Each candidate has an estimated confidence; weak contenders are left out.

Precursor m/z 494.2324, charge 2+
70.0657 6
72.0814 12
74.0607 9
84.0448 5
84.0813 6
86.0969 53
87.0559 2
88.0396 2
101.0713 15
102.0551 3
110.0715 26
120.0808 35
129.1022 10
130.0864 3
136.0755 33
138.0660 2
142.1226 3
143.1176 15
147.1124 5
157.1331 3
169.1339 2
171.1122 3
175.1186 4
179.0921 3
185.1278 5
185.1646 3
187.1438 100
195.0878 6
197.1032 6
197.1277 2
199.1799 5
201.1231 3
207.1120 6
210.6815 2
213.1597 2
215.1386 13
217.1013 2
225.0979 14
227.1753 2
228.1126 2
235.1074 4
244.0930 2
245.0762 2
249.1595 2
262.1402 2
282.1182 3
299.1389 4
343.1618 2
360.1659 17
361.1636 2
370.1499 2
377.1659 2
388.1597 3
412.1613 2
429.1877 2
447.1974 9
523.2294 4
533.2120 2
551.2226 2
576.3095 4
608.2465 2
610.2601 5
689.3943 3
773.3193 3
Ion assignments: 74.0607 a(1), 86.0969 immonium L/I, 110.0715 immonium H, 120.0808 immonium F, 136.0755 immonium Y, 187.1438 a(2), 195.0878 int(HG), 197.1032 int(SH-CO), 197.1277 b(2)-H2O, 215.1386 b(2), 225.0979 int(SH), 282.1182 int(SHG), 360.1659 y(3), 370.1499 int(YSH-H2O), 388.1597 int(YSH), 429.1877 y(4)-H2O, 447.1974 y(4), 551.2226 int(YYSH), 610.2601 y(5), 773.3193 y(6)
Peptide call: TLYYSHGF [0.65]
Neutral mass: 986.450 Da

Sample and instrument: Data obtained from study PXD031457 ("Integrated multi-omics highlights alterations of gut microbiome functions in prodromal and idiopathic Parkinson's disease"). Conditions of this sample: organism: human gut metagenome; material: feces. Digestion: trypsin. Mass spectrometer: Q Exactive HF.